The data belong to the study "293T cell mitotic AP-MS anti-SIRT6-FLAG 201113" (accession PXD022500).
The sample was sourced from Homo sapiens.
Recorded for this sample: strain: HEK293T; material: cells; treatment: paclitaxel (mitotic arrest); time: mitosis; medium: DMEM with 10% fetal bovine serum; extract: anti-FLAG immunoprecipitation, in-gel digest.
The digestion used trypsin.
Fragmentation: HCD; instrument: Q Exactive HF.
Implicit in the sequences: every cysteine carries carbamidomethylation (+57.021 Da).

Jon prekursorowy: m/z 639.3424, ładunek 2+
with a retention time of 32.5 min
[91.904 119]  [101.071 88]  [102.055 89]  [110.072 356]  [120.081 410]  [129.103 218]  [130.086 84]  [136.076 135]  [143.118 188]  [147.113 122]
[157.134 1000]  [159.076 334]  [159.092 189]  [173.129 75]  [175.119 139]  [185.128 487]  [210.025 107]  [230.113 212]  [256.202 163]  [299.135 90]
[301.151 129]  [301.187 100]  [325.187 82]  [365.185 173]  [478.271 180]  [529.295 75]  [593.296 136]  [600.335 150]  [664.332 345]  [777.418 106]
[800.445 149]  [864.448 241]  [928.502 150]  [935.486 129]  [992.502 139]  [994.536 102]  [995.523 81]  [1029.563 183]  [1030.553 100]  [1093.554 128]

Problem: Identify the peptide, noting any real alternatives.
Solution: AITGASLADIM(ox)AK 0.99

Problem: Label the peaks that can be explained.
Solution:
m/z 129.103: y1-18
m/z 130.086: y1-17
m/z 147.113: y1
m/z 157.134: a2
m/z 159.076: internal TG
m/z 185.128: b2
m/z 230.113: internal TGA
m/z 301.187: y3-64
m/z 325.187: b4-18
m/z 365.185: y3
m/z 478.271: y4
m/z 529.295: y5-64
m/z 593.296: y5
m/z 600.335: y6-64
m/z 664.332: y6
m/z 777.418: y7
m/z 800.445: y8-64
m/z 864.448: y8
m/z 935.486: y9
m/z 992.502: y10
m/z 1029.563: y11-64
m/z 1093.554: y11

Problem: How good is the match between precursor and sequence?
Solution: Error in ppm: +0.4 (calculated m/z 639.3421).

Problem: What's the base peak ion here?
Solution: Peak at m/z 157.134, assigned a2: the first 2 residues (AI), charge 1+, minus CO.

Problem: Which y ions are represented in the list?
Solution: y1, y3, y4, y5, y6, y7, y8, y9, y10 and y11.